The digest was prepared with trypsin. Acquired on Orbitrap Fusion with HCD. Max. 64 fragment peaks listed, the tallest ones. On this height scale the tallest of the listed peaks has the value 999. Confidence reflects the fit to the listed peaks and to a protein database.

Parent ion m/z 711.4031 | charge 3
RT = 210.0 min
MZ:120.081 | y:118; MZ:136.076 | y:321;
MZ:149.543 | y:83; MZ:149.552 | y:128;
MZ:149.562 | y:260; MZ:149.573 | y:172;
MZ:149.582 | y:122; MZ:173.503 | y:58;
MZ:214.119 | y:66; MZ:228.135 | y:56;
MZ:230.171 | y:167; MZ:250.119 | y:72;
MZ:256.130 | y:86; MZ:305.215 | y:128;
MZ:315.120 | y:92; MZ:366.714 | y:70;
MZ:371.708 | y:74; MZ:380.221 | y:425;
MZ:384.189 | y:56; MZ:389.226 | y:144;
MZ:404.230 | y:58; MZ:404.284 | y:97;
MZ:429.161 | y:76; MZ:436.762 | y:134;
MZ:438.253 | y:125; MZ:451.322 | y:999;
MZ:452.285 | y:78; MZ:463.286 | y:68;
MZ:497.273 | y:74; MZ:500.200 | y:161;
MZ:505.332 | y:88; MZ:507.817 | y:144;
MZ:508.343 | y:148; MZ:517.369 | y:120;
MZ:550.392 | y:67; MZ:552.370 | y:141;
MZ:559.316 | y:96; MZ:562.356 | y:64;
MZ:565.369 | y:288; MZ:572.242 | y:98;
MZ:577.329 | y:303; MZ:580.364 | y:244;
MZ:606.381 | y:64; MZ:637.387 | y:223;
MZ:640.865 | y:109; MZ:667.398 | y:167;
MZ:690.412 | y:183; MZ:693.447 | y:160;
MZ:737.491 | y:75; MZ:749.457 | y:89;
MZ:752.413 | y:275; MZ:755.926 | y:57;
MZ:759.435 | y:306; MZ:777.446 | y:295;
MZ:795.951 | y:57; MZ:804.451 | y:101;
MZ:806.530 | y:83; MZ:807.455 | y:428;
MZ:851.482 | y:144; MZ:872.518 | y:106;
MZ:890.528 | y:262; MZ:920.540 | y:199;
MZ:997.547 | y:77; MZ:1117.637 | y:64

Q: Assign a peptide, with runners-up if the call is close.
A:
- (tmtpro)-FLPSC(cam)GSSSVILEK(tmtpro) (prob. 0.99)

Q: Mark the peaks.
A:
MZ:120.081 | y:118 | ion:imm. F; MZ:136.076 | y:321 | ion:none;
MZ:149.543 | y:83 | ion:none; MZ:149.552 | y:128 | ion:none;
MZ:149.562 | y:260 | ion:none; MZ:149.573 | y:172 | ion:none;
MZ:149.582 | y:122 | ion:none; MZ:173.503 | y:58 | ion:none;
MZ:214.119 | y:66 | ion:none; MZ:228.135 | y:56 | ion:none;
MZ:230.171 | y:167 | ion:none; MZ:250.119 | y:72 | ion:none;
MZ:256.130 | y:86 | ion:none; MZ:305.215 | y:128 | ion:whole tag;
MZ:315.120 | y:92 | ion:none; MZ:366.714 | y:70 | ion:none;
MZ:371.708 | y:74 | ion:none; MZ:380.221 | y:425 | ion:none;
MZ:384.189 | y:56 | ion:none; MZ:389.226 | y:144 | ion:none;
MZ:404.230 | y:58 | ion:none; MZ:404.284 | y:97 | ion:none;
MZ:429.161 | y:76 | ion:none; MZ:436.762 | y:134 | ion:none;
MZ:438.253 | y:125 | ion:none; MZ:451.322 | y:999 | ion:y(1);
MZ:452.285 | y:78 | ion:b(1); MZ:463.286 | y:68 | ion:none;
MZ:497.273 | y:74 | ion:none; MZ:500.200 | y:161 | ion:none;
MZ:505.332 | y:88 | ion:none; MZ:507.817 | y:144 | ion:none;
MZ:508.343 | y:148 | ion:none; MZ:517.369 | y:120 | ion:none;
MZ:550.392 | y:67 | ion:none; MZ:552.370 | y:141 | ion:none;
MZ:559.316 | y:96 | ion:none; MZ:562.356 | y:64 | ion:y(2)-H2O;
MZ:565.369 | y:288 | ion:b(2); MZ:572.242 | y:98 | ion:none;
MZ:577.329 | y:303 | ion:none; MZ:580.364 | y:244 | ion:y(2);
MZ:606.381 | y:64 | ion:none; MZ:637.387 | y:223 | ion:none;
MZ:640.865 | y:109 | ion:none; MZ:667.398 | y:167 | ion:none;
MZ:690.412 | y:183 | ion:none; MZ:693.447 | y:160 | ion:y(3);
MZ:737.491 | y:75 | ion:none; MZ:749.457 | y:89 | ion:b(4);
MZ:752.413 | y:275 | ion:none; MZ:755.926 | y:57 | ion:none;
MZ:759.435 | y:306 | ion:none; MZ:777.446 | y:295 | ion:none;
MZ:795.951 | y:57 | ion:none; MZ:804.451 | y:101 | ion:none;
MZ:806.530 | y:83 | ion:y(4); MZ:807.455 | y:428 | ion:none;
MZ:851.482 | y:144 | ion:none; MZ:872.518 | y:106 | ion:none;
MZ:890.528 | y:262 | ion:none; MZ:920.540 | y:199 | ion:none;
MZ:997.547 | y:77 | ion:none; MZ:1117.637 | y:64 | ion:none

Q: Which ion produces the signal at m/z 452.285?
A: The peak at m/z 452.285 is b(1): the first residue (F), charge 1+.

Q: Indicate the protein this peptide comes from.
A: Sterile alpha motif domain-containing protein 9-like (Samd9l, Q69Z37), residues 625 to 638.